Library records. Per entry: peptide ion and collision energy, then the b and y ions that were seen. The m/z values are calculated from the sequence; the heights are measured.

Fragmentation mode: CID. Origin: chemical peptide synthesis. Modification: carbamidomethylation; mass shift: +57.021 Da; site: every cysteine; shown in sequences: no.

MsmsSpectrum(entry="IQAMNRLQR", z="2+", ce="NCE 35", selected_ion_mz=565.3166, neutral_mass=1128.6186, mass_to_charge=[175.119, 242.150, 286.685, 303.178, 313.187, 343.706, 357.689, 409.227, 416.262, 444.228, 444.745, 478.261, 508.775, 558.270, 572.363, 686.406, 714.372, 817.446, 827.456, 888.483, 955.514], intensity=[39.6, 31.2, 6.2, 12.5, 20.8, 2.1, 4.2, 6.2, 25.0, 4.2, 29.2, 6.2, 33.3, 8.3, 4.2, 8.3, 25.0, 4.2, 14.6, 12.5, 100.0], label=["y1", "b2", "y4^2", "y2", "b3", "y5^2", "b6^2", "y6^2", "y3", "b4", "y7^2", "b8^2", "y8^2", "b5", "y4", "y5", "b6", "y6", "b7", "y7", "b8"])

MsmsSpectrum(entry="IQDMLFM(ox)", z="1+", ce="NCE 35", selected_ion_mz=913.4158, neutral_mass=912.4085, mass_to_charge=[313.122, 357.177, 426.206, 488.217, 557.246, 601.301, 672.273, 748.370, 800.332], intensity=[12.0, 11.0, 17.0, 13.0, 14.0, 47.0, 28.0, 100.0, 19.0], label=["y2", "b3", "y3", "b4", "y4", "b5", "y5", "b6", "y6"])

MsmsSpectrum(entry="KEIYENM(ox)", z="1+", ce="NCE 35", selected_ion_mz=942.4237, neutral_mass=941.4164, mass_to_charge=[280.096, 371.229, 409.139, 534.292, 572.202, 663.335, 685.286, 777.378, 814.329], intensity=[8.0, 6.0, 6.0, 31.0, 53.0, 100.0, 34.0, 56.0, 21.0], label=["y2", "b3", "y3", "b4", "y4", "b5", "y5", "b6", "y6"])

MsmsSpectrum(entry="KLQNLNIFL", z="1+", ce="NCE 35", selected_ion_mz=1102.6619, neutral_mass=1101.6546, mass_to_charge=[370.245, 484.288, 597.372, 711.415, 733.424, 824.499, 861.483, 971.567, 974.567], intensity=[5.0, 5.0, 18.0, 9.0, 1.0, 100.0, 4.0, 84.0, 7.0], label=["b3", "b4", "b5", "b6", "y6", "b7", "y7", "b8", "y8"])